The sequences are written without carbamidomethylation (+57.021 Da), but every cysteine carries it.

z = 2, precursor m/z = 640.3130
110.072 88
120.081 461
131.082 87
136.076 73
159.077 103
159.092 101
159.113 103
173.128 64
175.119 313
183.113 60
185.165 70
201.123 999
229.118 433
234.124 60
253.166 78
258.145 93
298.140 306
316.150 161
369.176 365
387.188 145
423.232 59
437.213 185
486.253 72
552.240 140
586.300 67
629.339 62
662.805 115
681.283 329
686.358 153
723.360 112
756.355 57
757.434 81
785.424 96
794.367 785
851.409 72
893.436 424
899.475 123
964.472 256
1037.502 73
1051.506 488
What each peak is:
y1	175.119
y3	437.213
y4	552.240
y5	681.283
y6	794.367
y7	893.436
y8	964.472
y9	1051.506
b2	229.118
b3	316.150
b4	387.188
b5	486.253
b3-H2O	298.140
b4-H2O	369.176
a2	201.123
SA-CO internal	131.082
SA internal	159.077
SAV internal	258.145
immonium F	120.081
Candidates, best first:
1. DLSAVLEDFDR, very strong, 99%
PTMs: none
Precursor error: +1.8 ppm
Cleavages seen: 8 of 10
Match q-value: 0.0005
Observed mass: 1278.611 Da
Order not shown by the fragments: D1-L2, F9-D10

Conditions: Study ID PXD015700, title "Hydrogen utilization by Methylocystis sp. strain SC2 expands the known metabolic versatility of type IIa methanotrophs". The sample was obtained from Methylocystis hydrogenophila. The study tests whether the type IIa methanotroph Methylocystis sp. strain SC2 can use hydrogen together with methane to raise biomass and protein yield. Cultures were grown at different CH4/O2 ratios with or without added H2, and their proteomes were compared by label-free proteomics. The sample: strain: SC2; material: cells. The protease here was trypsin. Spectra were acquired on Q Exactive.